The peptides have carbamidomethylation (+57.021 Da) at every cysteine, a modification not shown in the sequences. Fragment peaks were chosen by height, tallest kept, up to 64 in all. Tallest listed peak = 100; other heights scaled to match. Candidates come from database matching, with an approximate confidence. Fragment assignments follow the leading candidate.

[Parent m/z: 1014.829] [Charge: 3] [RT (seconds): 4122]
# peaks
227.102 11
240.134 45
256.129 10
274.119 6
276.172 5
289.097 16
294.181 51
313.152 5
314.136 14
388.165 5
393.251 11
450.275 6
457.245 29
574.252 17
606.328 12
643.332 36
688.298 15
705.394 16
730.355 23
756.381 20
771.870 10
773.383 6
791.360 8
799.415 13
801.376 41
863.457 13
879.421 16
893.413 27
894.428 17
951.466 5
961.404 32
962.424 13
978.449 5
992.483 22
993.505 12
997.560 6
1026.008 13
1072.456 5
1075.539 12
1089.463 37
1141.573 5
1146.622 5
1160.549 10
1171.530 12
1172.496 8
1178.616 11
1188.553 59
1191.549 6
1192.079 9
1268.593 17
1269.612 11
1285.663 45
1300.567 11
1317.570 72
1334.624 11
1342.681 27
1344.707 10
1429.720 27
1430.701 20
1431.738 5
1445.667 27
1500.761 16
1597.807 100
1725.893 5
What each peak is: 294.181 y2+; 457.245 y3+; 643.332 y4+; 730.355 y5+; 893.413 y6+; 992.483 y7+; 1285.663 y10+; 1342.681 y11+; 1429.720 y12+; 1500.761 y13+; 1597.807 y14+; 799.415 y14++; 1725.893 y15+; 863.457 y15++; 574.252 b6+; 688.298 b7+; 801.376 b8+; 961.404 b9+; 1089.463 b10+; 1188.553 b11+; 1317.570 b12+; 1445.667 b13+; 771.870 b14++; 879.421 b17++; 1026.008 b20++; 1075.539 b21++; 276.172 y2-H2O+; 1072.456 b10-NH3+; 1300.567 b12-NH3+; 1192.079 b23-NH3++; 773.383 a8+; 256.129 PAS internal; 274.119 SW internal; 289.097 CQ internal; 313.152 PASG internal; 388.165 NLC internal; 393.251 PPVV internal
Top hit: KGGESDNLCQVEKPASGPPVVYSWYFK [firm, 99%]
Mods: only the fixed ones; Chemical formula: C138H204N34O42S; Matched intensity: 73%; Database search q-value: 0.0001; Organism: Dreissena polymorpha; Precursor neutral mass: 3041.465 Da; Order not fixed by the main ion series: K1-D6, P18-V20, F26-K27

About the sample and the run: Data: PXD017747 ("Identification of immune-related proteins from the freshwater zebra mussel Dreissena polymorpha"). The biological source of the sample is Dreissena polymorpha. Protease used: trypsin. The mass spectrometer was Q Exactive HF.